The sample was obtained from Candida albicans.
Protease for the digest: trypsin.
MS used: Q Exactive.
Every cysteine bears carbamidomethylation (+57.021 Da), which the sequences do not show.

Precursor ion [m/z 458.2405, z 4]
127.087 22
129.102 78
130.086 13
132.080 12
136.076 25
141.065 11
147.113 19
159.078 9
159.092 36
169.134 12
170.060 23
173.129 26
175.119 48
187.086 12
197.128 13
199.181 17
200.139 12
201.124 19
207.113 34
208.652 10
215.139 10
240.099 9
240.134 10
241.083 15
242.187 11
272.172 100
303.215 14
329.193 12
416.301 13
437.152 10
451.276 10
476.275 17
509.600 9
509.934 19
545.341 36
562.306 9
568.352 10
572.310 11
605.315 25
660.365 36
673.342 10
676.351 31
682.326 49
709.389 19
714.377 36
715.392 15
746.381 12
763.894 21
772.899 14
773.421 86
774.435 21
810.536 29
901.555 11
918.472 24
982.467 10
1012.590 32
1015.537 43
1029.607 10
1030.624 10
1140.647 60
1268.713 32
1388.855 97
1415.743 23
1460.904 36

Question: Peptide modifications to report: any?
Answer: No, there is none to report.

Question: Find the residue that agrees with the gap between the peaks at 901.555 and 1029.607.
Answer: Gap of 128.052 observed, consistent with residue mass 128.059 for glutamine (Q).

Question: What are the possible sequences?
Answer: VWEEEQQKLDELKR (prob. 99%)

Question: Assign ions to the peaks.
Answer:
ion	m/z
W immonium	159.092
y1	175.119
y3-NH3 2+	200.139
y3 2+	208.652
y2	303.215
y3	416.301
y7 2+	451.276
y4	545.341
y5	660.365
y12-H2O 2+	763.894
y12 2+	772.899
y7	901.555
y8-NH3	1012.590
y8	1029.607
y9-NH3	1140.647
y11	1415.743
Likely interfering peptide: ILKLEPAEDTLK (3+, m/z 457.27): y1 147.113, y4 476.275, y5 605.315, y6 676.351, y9 1015.537